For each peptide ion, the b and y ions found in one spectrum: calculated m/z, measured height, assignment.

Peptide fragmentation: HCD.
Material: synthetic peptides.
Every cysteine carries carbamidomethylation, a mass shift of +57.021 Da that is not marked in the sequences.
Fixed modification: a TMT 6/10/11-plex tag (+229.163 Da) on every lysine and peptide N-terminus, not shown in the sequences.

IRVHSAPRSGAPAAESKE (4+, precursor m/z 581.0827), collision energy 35
486.955, 20 "b12+++"
505.318, 40 "y2"
510.634, 40 "b13+++"
534.313, 40 "b14+++"
577.327, 100 "b15+++"
592.350, 100 "y3"
721.393, 60 "y4"
765.447, 20 "b13++"
792.430, 40 "y5"
800.965, 20 "b14++"

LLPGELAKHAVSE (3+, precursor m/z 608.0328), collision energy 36
148.060, 1 "y1"
235.092, 7 "y2"
343.254, 16 "b1"
456.338, 34 "b2"
542.257, 4 "y5"
610.413, 8 "b4"
640.921, 100 "b8++"
683.880, 3 "y11++"
709.450, 8 "b9++"
739.455, 30 "b5"
744.969, 3 "b10++"
794.503, 1 "b11++"
852.539, 4 "b6"
899.515, 3 "y6"
923.576, 2 "b7"
970.552, 2 "y7"

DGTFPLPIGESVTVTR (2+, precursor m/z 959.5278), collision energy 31
175.119, 14 "y1"
276.167, 5 "y2"
345.197, 28 "b1"
375.235, 3 "y3"
402.219, 8 "b2"
476.283, 3 "y4"
503.266, 41 "b3"
529.796, 3 "y10++"
575.351, 2 "y5"
634.864, 1 "y12++"
650.335, 82 "b4"
662.383, 22 "y6"
708.398, 3 "y13++"
747.387, 10 "b5"
791.426, 3 "y7"
848.447, 18 "y8"
860.472, 63 "b6"
961.531, 4 "y9"
1058.584, 65 "y10"
1070.608, 15 "b8"
1127.630, 4 "b9"
1171.668, 7 "y11"
1256.672, 11 "b10"
1268.721, 100 "y12"
1343.704, 3 "b11"
1415.789, 20 "y13"
1442.773, 4 "b12"
1516.837, 4 "y14"
1543.821, 3 "b13"
1573.858, 24 "y15"
1642.889, 2 "b14"
1743.937, 6 "b15"

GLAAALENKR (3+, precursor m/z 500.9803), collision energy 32
175.119, 45 "y1"
266.692, 5 "y2++"
287.192, 11 "b1"
323.714, 74 "y3++"
388.235, 5 "y4++"
400.276, 16 "b2"
444.777, 5 "y5++"
471.313, 24 "b3"
480.295, 5 "y6++"
515.814, 8 "y7++"
542.350, 55 "b4"
551.333, 21 "y8++"
607.875, 11 "y9++"
613.387, 100 "b5"
646.420, 5 "y3"
663.911, 47 "b9++"
726.471, 26 "b6"
775.462, 5 "y4"
855.514, 26 "b7"
888.546, 5 "y5"
959.584, 5 "y6"
1030.621, 3 "y7"
1101.658, 3 "y8"

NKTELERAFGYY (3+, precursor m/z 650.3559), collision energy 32
182.081, 92 "y1"
344.213, 25 "b1"
345.145, 53 "y2"
351.239, 50 "b2++"
401.763, 31 "b3++"
466.284, 100 "b4++"
522.826, 61 "b5++"
587.348, 89 "b6++"
665.398, 22 "b7++"
774.451, 28 "b9++"
776.373, 56 "y6"
802.962, 81 "b10++"
884.493, 67 "b11++"
905.415, 22 "y7"
1018.499, 64 "y8"
1147.542, 28 "y9"
1248.589, 50 "y10"

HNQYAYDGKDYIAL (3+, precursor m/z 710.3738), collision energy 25
132.102, 8 "y1"
203.139, 23 "y2"
305.169, 40 "b3++"
316.223, 5 "y3"
367.229, 4 "b1"
386.701, 64 "b4++"
422.219, 100 "b5++"
481.272, 3 "b2"
503.751, 20 "b6++"
561.264, 36 "b7++"
589.775, 4 "b8++"
609.331, 11 "b3"
643.845, 3 "y9++"
768.404, 12 "b9++"
772.394, 8 "b4"
825.917, 24 "b10++"
843.431, 19 "b5"
907.449, 46 "b11++"
951.571, 1 "y6"
963.991, 28 "b12++"
999.510, 9 "b13++"
1006.494, 4 "b6"
1008.593, 6 "y7"
1121.521, 3 "b7"
1123.620, 6 "y8"
1286.683, 6 "y9"
1357.720, 3 "y10"

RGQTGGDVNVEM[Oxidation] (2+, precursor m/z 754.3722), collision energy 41
166.053, 17 "y1"
295.096, 3 "y2"
386.271, 6 "b1"
393.725, 2 "b6++"
443.293, 2 "b2"
451.238, 100 "b7++"
500.772, 9 "b8++"
557.794, 57 "b9++"
571.351, 2 "b3"
607.328, 4 "b10++"
671.849, 3 "b11++"
786.442, 3 "b6"
901.469, 53 "b7"
1000.537, 8 "b8"
1114.580, 27 "b9"

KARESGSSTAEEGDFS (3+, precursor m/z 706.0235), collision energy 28
106.050, 1 "y1"
253.118, 30 "y2"
425.167, 1 "y4"
554.209, 4 "y5"
631.367, 3 "b8++"
681.891, 7 "b9++"
717.409, 18 "b10++"
781.931, 33 "b11++"
846.452, 27 "b12++"
874.963, 12 "b13++"
932.476, 100 "b14++"
1006.010, 3 "b15++"